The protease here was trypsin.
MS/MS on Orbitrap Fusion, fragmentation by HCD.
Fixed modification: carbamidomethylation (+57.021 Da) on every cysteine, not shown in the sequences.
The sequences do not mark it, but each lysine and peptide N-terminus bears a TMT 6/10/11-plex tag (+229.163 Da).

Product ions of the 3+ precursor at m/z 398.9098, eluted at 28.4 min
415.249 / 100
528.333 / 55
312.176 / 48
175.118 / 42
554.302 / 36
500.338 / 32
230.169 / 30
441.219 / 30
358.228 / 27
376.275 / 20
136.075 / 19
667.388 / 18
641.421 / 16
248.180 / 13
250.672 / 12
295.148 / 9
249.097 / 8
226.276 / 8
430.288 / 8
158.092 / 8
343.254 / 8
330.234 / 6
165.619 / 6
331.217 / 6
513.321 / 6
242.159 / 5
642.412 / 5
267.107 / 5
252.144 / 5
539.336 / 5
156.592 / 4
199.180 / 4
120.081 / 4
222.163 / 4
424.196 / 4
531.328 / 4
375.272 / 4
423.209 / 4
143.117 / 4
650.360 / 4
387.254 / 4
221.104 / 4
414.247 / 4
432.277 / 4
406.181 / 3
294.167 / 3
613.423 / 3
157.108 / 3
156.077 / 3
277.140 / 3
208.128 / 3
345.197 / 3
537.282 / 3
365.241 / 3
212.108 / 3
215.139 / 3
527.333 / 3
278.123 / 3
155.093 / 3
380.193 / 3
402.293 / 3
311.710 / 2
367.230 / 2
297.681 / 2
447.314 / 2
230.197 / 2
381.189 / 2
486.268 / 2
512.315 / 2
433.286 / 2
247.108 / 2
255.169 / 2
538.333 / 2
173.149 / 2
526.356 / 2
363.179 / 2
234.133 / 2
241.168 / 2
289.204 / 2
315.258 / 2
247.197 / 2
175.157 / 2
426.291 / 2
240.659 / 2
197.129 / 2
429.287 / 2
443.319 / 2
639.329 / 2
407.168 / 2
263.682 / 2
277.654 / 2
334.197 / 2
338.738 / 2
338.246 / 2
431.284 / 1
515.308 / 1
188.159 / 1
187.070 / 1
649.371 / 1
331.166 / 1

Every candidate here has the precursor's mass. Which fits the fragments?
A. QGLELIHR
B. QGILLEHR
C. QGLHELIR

The answer is B. The b and y ions that match come to 8 for A, 12 for B and 6 for C.

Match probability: 0.99
Ions assigned:
y1: 175.12
y2: 312.18
y2++: 156.59
y3: 441.22
y4: 554.30
y4++: 277.65
y5: 667.39
y5++: 334.20
b1: 358.23
b2: 415.25
b3: 528.33
b4: 641.42
y1-H2O: 157.11
y1-NH3: 158.09
y2-H2O: 294.17
y2-NH3: 295.15
y3-H2O: 423.21
y3-NH3: 424.20
y3-H2O++: 212.11
y5-H2O: 649.37
y5-NH3: 650.36
a1: 330.23
a2: 387.25
a3: 500.34
a4: 613.42
int. EH-H2O: 249.10
int. EH: 267.11
int. LEH: 380.19
cleaved tag: 230.17